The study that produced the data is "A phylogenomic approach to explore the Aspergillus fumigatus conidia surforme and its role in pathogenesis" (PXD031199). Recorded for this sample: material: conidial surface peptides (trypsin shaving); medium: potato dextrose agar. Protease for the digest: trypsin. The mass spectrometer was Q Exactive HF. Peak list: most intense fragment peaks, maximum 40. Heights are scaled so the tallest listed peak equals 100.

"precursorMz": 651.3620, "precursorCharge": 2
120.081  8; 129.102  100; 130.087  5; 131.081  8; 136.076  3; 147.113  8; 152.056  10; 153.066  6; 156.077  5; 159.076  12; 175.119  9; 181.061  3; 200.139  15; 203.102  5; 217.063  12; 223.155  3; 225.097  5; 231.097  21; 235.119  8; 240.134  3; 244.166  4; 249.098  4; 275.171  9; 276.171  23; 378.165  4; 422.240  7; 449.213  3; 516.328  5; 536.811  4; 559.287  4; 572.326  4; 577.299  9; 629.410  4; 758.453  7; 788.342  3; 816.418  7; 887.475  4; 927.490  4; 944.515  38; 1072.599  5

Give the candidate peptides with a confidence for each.
- SAAKGEEIGRGVK | 99%

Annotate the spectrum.
147.11 [y1], 516.33 [y5], 629.41 [y6], 758.45 [y7], 944.52 [y9], 1072.60 [y10], 536.81 [y10(2+)], 572.33 [y11(2+)], 159.08 [b2], 129.10 [y1-18], 130.09 [y1-17], 927.49 [y9-17], 131.08 [a2]

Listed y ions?
y1, y5, y6, y7, y9, y10 and y11.

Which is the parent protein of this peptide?
Uncharacterized protein (CNMCM8927_008205, A0AAN5YVF2, Aspergillus lentulus), residues 227 to 239 (other genes whose proteins hold it: 3).

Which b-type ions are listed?
b2.